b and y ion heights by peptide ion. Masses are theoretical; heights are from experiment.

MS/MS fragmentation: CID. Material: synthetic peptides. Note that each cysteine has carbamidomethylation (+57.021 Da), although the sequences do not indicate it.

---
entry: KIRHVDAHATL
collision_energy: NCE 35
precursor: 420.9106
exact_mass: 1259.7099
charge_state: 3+
peakList:
  - [132.102, 10, "y1+"]
  - [233.150, 33, "y2+"]
  - [268.177, 5, "b4++"]
  - [304.187, 5, "y3+"]
  - [317.711, 19, "b5++"]
  - [363.693, 10, "y7++"]
  - [375.224, 14, "b6++"]
  - [479.272, 52, "b8++"]
  - [510.273, 5, "y9++"]
  - [514.791, 81, "b9++"]
  - [535.346, 5, "b4+"]
  - [565.315, 100, "b10++"]
  - [566.815, 43, "y10++"]

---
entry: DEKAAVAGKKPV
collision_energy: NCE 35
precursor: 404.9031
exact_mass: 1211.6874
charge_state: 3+
peakList:
  - [215.139, 9, "y2+"]
  - [245.077, 9, "b2+"]
  - [264.679, 9, "y5++"]
  - [300.197, 41, "y6++"]
  - [307.661, 3, "b6++"]
  - [343.234, 9, "y3+"]
  - [349.732, 9, "y7++"]
  - [371.690, 12, "b8++"]
  - [385.250, 12, "y8++"]
  - [420.769, 29, "y9++"]
  - [471.329, 6, "y4+"]
  - [484.816, 100, "y10++"]
  - [499.785, 15, "b10++"]
  - [515.246, 26, "b5+"]
  - [528.350, 26, "y5+"]
  - [548.311, 9, "b11++"]
  - [549.338, 9, "y11++"]
  - [599.388, 24, "y6+"]
  - [614.314, 21, "b6+"]

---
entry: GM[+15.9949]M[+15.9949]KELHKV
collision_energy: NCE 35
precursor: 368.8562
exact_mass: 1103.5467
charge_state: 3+
peakList:
  - [118.086, 8, "y1+"]
  - [123.594, 8, "y2++"]
  - [192.124, 8, "y3++"]
  - [205.064, 8, "b2+"]
  - [240.601, 4, "b4++"]
  - [246.181, 12, "y2+"]
  - [248.666, 79, "y4++"]
  - [305.122, 12, "b5++"]
  - [352.100, 8, "b3+"]
  - [361.664, 4, "b6++"]
  - [383.240, 38, "y3+"]
  - [430.194, 12, "b7++"]
  - [450.752, 58, "y7++"]
  - [480.194, 4, "b4+"]
  - [494.241, 100, "b8++"]
  - [496.324, 12, "y4+"]
  - [609.237, 25, "b5+"]

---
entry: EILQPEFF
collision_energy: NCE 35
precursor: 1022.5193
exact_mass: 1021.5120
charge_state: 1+
peakList:
  - [313.155, 5, "y2+"]
  - [484.277, 7, "b4+"]
  - [539.250, 100, "y4+"]
  - [667.309, 10, "y5+"]
  - [710.372, 5, "b6+"]
  - [780.393, 7, "y6+"]
  - [857.440, 40, "b7+"]

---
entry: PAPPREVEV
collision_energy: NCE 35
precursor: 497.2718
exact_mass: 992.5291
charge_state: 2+
peakList:
  - [169.097, 5, "b2+"]
  - [413.227, 100, "y7++"]
  - [438.732, 6, "b8++"]
  - [448.745, 2, "y8++"]
  - [728.394, 3, "y6+"]
  - [747.415, 1, "b7+"]
  - [825.446, 23, "y7+"]

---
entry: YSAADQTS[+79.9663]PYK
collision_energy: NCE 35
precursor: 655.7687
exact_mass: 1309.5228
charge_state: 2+
peakList:
  - [251.103, 26, "b2+"]
  - [310.176, 4, "y2+"]
  - [322.140, 14, "b3+"]
  - [338.141, 8, "y5++"]
  - [393.177, 18, "b4+"]
  - [402.170, 2, "y6++"]
  - [407.229, 34, "y3+"]
  - [459.684, 6, "y7++"]
  - [495.202, 4, "y8++"]
  - [508.204, 28, "b5+"]
  - [530.721, 25, "y9++"]
  - [574.227, 51, "y4+"]
  - [636.262, 13, "b6+"]
  - [675.275, 30, "y5+"]
  - [737.310, 8, "b7+"]
  - [803.333, 11, "y6+"]
  - [904.308, 2, "b8+"]
  - [918.360, 100, "y7+"]
  - [989.398, 73, "y8+"]
  - [1060.435, 94, "y9+"]
  - [1147.467, 20, "y10+"]
  - [1164.425, 7, "b10+"]

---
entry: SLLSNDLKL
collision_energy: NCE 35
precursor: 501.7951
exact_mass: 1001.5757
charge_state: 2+
peakList:
  - [201.123, 40, "b2+"]
  - [260.197, 16, "y2+"]
  - [314.207, 16, "b3+"]
  - [373.281, 9, "y3+"]
  - [401.239, 29, "b4+"]
  - [436.248, 22, "b8++"]
  - [458.279, 3, "y8++"]
  - [488.308, 4, "y4+"]
  - [602.351, 11, "y5+"]
  - [630.309, 7, "b6+"]
  - [689.383, 57, "y6+"]
  - [743.393, 17, "b7+"]
  - [802.467, 100, "y7+"]
  - [871.488, 27, "b8+"]

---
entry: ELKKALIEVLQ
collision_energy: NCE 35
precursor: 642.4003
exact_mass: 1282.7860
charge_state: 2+
peakList:
  - [243.134, 20, "b2+"]
  - [260.160, 77, "y2+"]
  - [342.226, 18, "b6++"]
  - [359.229, 15, "y3+"]
  - [371.229, 5, "b3+"]
  - [398.768, 8, "b7++"]
  - [463.289, 3, "b8++"]
  - [488.271, 62, "y4+"]
  - [499.324, 17, "b4+"]
  - [512.824, 18, "b9++"]
  - [521.337, 27, "y9++"]
  - [569.366, 100, "b10++"]
  - [570.361, 50, "b5+"]
  - [577.879, 61, "y10++"]
  - [601.356, 24, "y5+"]
  - [683.445, 29, "b6+"]
  - [714.440, 11, "y6+"]
  - [785.477, 11, "y7+"]
  - [796.529, 76, "b7+"]
  - [913.572, 14, "y8+"]
  - [925.572, 29, "b8+"]
  - [1024.640, 68, "b9+"]
  - [1041.667, 9, "y9+"]
  - [1137.724, 91, "b10+"]

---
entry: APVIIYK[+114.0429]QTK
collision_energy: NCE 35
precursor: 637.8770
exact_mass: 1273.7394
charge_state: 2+
peakList:
  - [248.160, 4, "y2+"]
  - [268.166, 22, "b3+"]
  - [376.219, 12, "y3+"]
  - [381.250, 41, "b4+"]
  - [391.214, 4, "y5++"]
  - [447.756, 3, "y6++"]
  - [450.271, 4, "b7++"]
  - [494.334, 37, "b5+"]
  - [504.298, 5, "y7++"]
  - [514.300, 50, "b8++"]
  - [553.832, 10, "y8++"]
  - [564.824, 5, "b9++"]
  - [602.358, 41, "y9++"]
  - [618.357, 33, "y4+"]
  - [657.397, 23, "b6+"]
  - [781.420, 100, "y5+"]
  - [894.504, 93, "y6+"]
  - [899.535, 18, "b7+"]
  - [1007.588, 58, "y7+"]
  - [1027.594, 5, "b8+"]
  - [1106.657, 13, "y8+"]
  - [1128.641, 17, "b9+"]

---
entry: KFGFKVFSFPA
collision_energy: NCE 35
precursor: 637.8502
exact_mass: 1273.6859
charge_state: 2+
peakList:
  - [187.108, 18, "y2+"]
  - [276.171, 3, "b2+"]
  - [334.176, 8, "y3+"]
  - [421.208, 1, "y4+"]
  - [427.750, 1, "b7++"]
  - [471.758, 2, "y8++"]
  - [480.261, 4, "b4+"]
  - [500.269, 2, "y9++"]
  - [544.800, 9, "b9++"]
  - [568.277, 6, "y5+"]
  - [573.803, 5, "y10++"]
  - [593.326, 16, "b10++"]
  - [608.355, 7, "b5+"]
  - [667.345, 3, "y6+"]
  - [707.424, 8, "b6+"]
  - [795.440, 5, "y7+"]
  - [854.492, 11, "b7+"]
  - [941.524, 11, "b8+"]
  - [942.508, 8, "y8+"]
  - [999.530, 16, "y9+"]
  - [1088.593, 100, "b9+"]
  - [1146.598, 29, "y10+"]

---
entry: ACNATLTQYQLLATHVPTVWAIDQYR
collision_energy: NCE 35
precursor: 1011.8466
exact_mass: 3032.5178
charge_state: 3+
peakList:
  - [338.182, 1, "y2+"]
  - [346.118, 1, "b3+"]
  - [417.155, 6, "b4+"]
  - [466.241, 3, "y3+"]
  - [518.203, 3, "b5+"]
  - [581.268, 3, "y4+"]
  - [624.822, 4, "y10++"]
  - [631.287, 6, "b6+"]
  - [674.356, 2, "y11++"]
  - [694.352, 4, "y5+"]
  - [732.334, 3, "b7+"]
  - [742.886, 3, "y12++"]
  - [765.389, 4, "y6+"]
  - [793.410, 10, "y13++"]
  - [828.928, 9, "y14++"]
  - [843.917, 3, "b15++"]
  - [860.393, 5, "b8+"]
  - [885.470, 12, "y15++"]
  - [893.451, 8, "b16++"]
  - [942.012, 6, "y16++"]
  - [951.468, 11, "y7+"]
  - [992.501, 1, "b18++"]
  - [1023.456, 2, "b9+"]
  - [1042.036, 2, "b19++"]
  - [1050.537, 2, "y8+"]
  - [1087.573, 27, "y18++"]
  - [1135.075, 4, "b20++"]
  - [1151.515, 29, "b10+"]
  - [1170.594, 2, "b21++"]
  - [1202.126, 100, "y20++"]
  - [1227.136, 2, "b22++"]
  - [1248.637, 26, "y10+"]
  - [1258.668, 45, "y21++"]
  - [1264.599, 3, "b11+"]
  - [1284.649, 2, "b23++"]
  - [1309.192, 63, "y22++"]
  - [1344.711, 20, "y23++"]
  - [1347.706, 3, "y11+"]
  - [1348.679, 4, "b24++"]
  - [1377.683, 4, "b12+"]
  - [1401.732, 48, "y24++"]
  - [1448.720, 3, "b13+"]
  - [1549.768, 1, "b14+"]

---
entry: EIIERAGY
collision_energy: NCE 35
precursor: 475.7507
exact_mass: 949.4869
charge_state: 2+
peakList:
  - [182.081, 33, "y1+"]
  - [239.103, 24, "y2+"]
  - [243.134, 21, "b2+"]
  - [310.140, 25, "y3+"]
  - [354.687, 65, "y6++"]
  - [356.218, 3, "b3+"]
  - [385.214, 5, "b7++"]
  - [466.241, 100, "y4+"]
  - [595.283, 64, "y5+"]
  - [641.362, 3, "b5+"]
  - [708.367, 31, "y6+"]
  - [712.399, 2, "b6+"]
  - [769.420, 9, "b7+"]

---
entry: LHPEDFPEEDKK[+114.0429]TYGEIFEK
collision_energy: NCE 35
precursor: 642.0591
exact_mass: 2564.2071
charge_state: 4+
peakList:
  - [251.150, 8, "b2+"]
  - [536.308, 1, "y4+"]
  - [592.273, 4, "b5+"]
  - [609.632, 20, "y14+++"]
  - [615.288, 2, "b14+++"]
  - [658.655, 8, "y15+++"]
  - [665.350, 1, "y5+"]
  - [678.862, 1, "y10++"]
  - [722.372, 6, "y6+"]
  - [736.375, 2, "y11++"]
  - [739.341, 9, "b6+"]
  - [740.011, 4, "y17+++"]
  - [772.362, 100, "y18+++"]
  - [800.896, 3, "y12++"]
  - [865.418, 5, "y13++"]
  - [885.435, 2, "y7+"]
  - [913.944, 8, "y14++"]
  - [987.478, 1, "y15++"]
  - [1044.992, 2, "y16++"]

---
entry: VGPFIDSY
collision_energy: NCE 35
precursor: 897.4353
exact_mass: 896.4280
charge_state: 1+
peakList:
  - [269.113, 1, "y2+"]
  - [401.218, 15, "b4+"]
  - [497.224, 5, "y4+"]
  - [514.302, 58, "b5+"]
  - [629.329, 40, "b6+"]
  - [644.293, 2, "y5+"]
  - [716.361, 41, "b7+"]
  - [741.345, 100, "y6+"]
  - [798.367, 12, "y7+"]